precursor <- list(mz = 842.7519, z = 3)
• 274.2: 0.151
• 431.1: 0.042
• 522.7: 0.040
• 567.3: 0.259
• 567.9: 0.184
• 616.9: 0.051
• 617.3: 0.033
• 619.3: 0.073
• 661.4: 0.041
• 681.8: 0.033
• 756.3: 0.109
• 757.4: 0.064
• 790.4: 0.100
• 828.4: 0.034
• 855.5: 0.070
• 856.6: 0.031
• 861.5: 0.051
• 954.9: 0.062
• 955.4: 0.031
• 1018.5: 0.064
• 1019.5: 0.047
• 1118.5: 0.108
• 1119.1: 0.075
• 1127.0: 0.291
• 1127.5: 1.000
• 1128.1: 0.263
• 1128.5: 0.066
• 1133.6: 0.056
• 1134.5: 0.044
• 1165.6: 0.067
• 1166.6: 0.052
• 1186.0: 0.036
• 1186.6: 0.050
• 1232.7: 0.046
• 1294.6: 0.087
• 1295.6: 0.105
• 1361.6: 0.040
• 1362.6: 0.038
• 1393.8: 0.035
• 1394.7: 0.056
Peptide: [TMTpro]-QIDEASNAVEFYVHTEDVR
Probability: 0.99
Next best: none close
Formula: C104[13C]7H169N27[15N]2O38
Monoisotopic mass: 2525.2359 Da
Explained intensity: 64%
Measured neutral mass: 2525.234 Da
Fragment annotation: y2 274.2; b8++ 567.3; y5 619.3; b3 661.4; y6 756.3; y6 M+1 757.4; b4 790.4; y7 855.5; y7 M+1 856.6; b5 861.5; y8 1018.5; y8 M+1 1019.5; b17-NH3++ or b17-H2O++ 1118.5; b17++ 1127.5; b8 1133.6; b8 M+1 1134.5; y9 1165.6; y9 M+1 1166.6; b9 1232.7; y10 1294.6; b10 1361.6; b10 M+1 1362.6; y11 1393.8

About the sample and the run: The sample was sourced from Streptomyces formicae. Experimental condition: material: whole-cell biomass; medium: SFM agar; time: 5 days growth. Proteins were proteolysed with trypsin. The mass spectrometer used was Orbitrap Eclipse, with CID as the fragmentation method. Low-resolution MS/MS; allow 0.5 m/z on fragment masses.